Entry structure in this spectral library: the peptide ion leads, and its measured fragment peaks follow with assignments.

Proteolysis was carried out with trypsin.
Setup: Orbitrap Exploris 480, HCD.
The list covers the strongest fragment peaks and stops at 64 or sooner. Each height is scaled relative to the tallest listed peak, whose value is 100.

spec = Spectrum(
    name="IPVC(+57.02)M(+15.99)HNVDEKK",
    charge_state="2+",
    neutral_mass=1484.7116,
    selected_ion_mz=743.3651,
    x=[110.0707, 127.0866, 129.1020, 147.1126, 155.0809, 171.0752, 183.1482, 211.1428, 240.1340, 275.2081, 433.2865, 513.2436, 588.7548, 638.2944, 654.8237, 655.3156, 657.8369, 658.3318, 677.8061, 679.8146, 681.3243, 681.8364, 686.8198, 689.8413, 690.8306, 702.3326, 710.3276, 710.8334, 711.3568, 712.3383, 713.3326, 725.8370, 726.3716, 734.3464, 869.4402, 939.0965, 1000.4694, 1082.4794, 1176.5127, 1211.5179, 1275.5842],
    int=[10, 20, 74, 17, 19, 7, 9, 14, 12, 11, 7, 10, 9, 11, 52, 14, 14, 16, 18, 10, 27, 11, 96, 85, 23, 9, 12, 18, 100, 18, 13, 9, 9, 34, 14, 16, 10, 13, 17, 19, 18],
    annotation=["immonium H", "", "y(1)-H2O", "y(1)", "", "", "a(2)", "b(2)", "", "y(2)", "", "", "y(9)++", "y(10)++", "y(11)-CH4SO++", "", "", "", "", "", "", "", "y(11)++", "", "", "", "", "", "", "", "", "", "", "", "y(7)", "", "", "b(9)", "y(9)", "b(10)", "y(10)"]
)
Estimated probability: 99%

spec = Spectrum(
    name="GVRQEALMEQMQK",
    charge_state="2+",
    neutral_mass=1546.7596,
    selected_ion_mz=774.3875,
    x=[101.0708, 104.0526, 110.0711, 129.1021, 130.0864, 136.0754, 147.1125, 175.1186, 240.1328, 246.0900, 257.1606, 258.1429, 260.1068, 275.1713, 312.1746, 359.1752, 392.2100, 406.2121, 449.1626, 507.7508, 516.2619, 534.2715, 570.2986, 571.7830, 594.8063, 637.3081, 641.3345, 651.8429, 663.3065, 674.3364, 689.3462, 711.4534, 739.3413, 742.3785, 742.8701, 746.3813, 751.8964, 752.3823, 754.4201, 756.3921, 756.8779, 757.3697, 764.8881, 765.3828, 765.8760, 794.3538, 872.3778, 874.4634, 875.4528, 885.4606, 971.4565, 978.4689, 987.5358, 1014.5003, 1100.5920, 1101.5707, 1114.5612, 1142.5613, 1188.6204, 1189.6074, 1245.6023, 1273.6013, 1401.6632, 1419.6611],
    int=[31, 46, 16, 71, 25, 17, 55, 28, 13, 48, 24, 38, 18, 34, 11, 16, 12, 35, 15, 18, 17, 20, 19, 23, 13, 15, 21, 11, 17, 15, 74, 31, 13, 16, 16, 13, 26, 13, 44, 33, 16, 31, 17, 44, 100, 18, 13, 24, 14, 52, 21, 15, 17, 82, 12, 14, 12, 80, 25, 14, 33, 68, 40, 12],
    annotation=["immonium Q", "immonium M", "", "a(2)", "y(1)-NH3", "", "y(1)", "", "", "", "y(2)-H2O", "y(2)-NH3", "internal QM", "y(2)", "", "", "", "y(3)", "", "b(9)++", "y(4)-H2O", "y(4)", "b(5)", "b(10)++", "", "b(11)++", "b(6)", "", "y(5)", "", "", "", "", "", "", "", "", "", "b(7)", "", "", "", "", "prec-H2O++", "prec-NH3++", "y(6)", "", "", "", "b(8)", "", "y(8)", "", "b(9)", "", "", "a(10)", "b(10)", "", "", "a(11)", "b(11)", "b(12)", ""]
)
Estimated probability: 99%

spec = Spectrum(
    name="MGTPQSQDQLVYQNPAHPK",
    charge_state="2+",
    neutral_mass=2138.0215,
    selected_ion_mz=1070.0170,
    x=[102.8864, 110.0710, 115.0864, 118.9486, 226.1185, 226.1543, 244.1649, 290.1158, 306.1544, 313.1496, 381.2235, 441.2094, 497.2166, 515.2274, 549.3135, 556.2349, 584.2445, 663.3564, 684.2975, 711.3196, 712.3100, 730.3174, 774.3904, 791.4144, 797.3766, 803.8840, 812.9046, 845.3457, 896.4457, 907.9471, 908.4406, 916.4576, 916.9523, 925.4621, 925.9617, 948.9361, 954.4771, 966.9802, 967.4762, 973.4008, 975.9841, 1006.5134, 1017.0159, 1017.5128, 1052.4972, 1053.5430, 1061.0271, 1061.5127, 1062.4893, 1086.4851, 1166.6252, 1167.5997, 1168.5536, 1185.5532, 1277.6566, 1294.6857, 1409.7179, 1537.7726, 1591.7426, 1606.7632, 1607.7715, 1624.8107, 1626.7864, 1895.8684],
    int=[4, 18, 5, 5, 25, 5, 42, 6, 6, 7, 15, 7, 5, 8, 37, 14, 5, 23, 7, 9, 9, 5, 5, 16, 6, 8, 4, 8, 10, 4, 8, 5, 15, 75, 100, 6, 63, 5, 10, 5, 9, 10, 5, 7, 7, 35, 12, 30, 9, 9, 18, 17, 8, 10, 6, 16, 21, 9, 5, 5, 6, 20, 6, 5],
    annotation=["", "immonium H", "", "", "internal PQ", "y(2)-H2O", "y(2)", "b(3)", "internal PAH", "internal PQS", "y(3)", "internal PQSQ", "b(5)-H2O", "b(5)", "y(5)", "internal PQSQD", "b(6)-H2O", "y(6)", "internal PQSQDQ", "", "b(7)-H2O", "b(7)", "y(7)-NH3", "y(7)", "", "", "y(14)++", "b(8)", "", "", "", "y(16)-H2O++", "y(16)-NH3++", "y(16)++", "y(16)++ isotope", "", "y(8)", "y(17)-H2O++", "y(17)-NH3++", "b(9)", "y(17)++", "", "", "", "", "y(9)", "", "", "", "b(10)", "y(10)", "", "", "b(11)", "y(11)-NH3", "y(11)", "y(12)", "y(13)", "", "", "y(14)-NH3", "y(14)", "", "b(17)"]
)
Estimated probability: 99%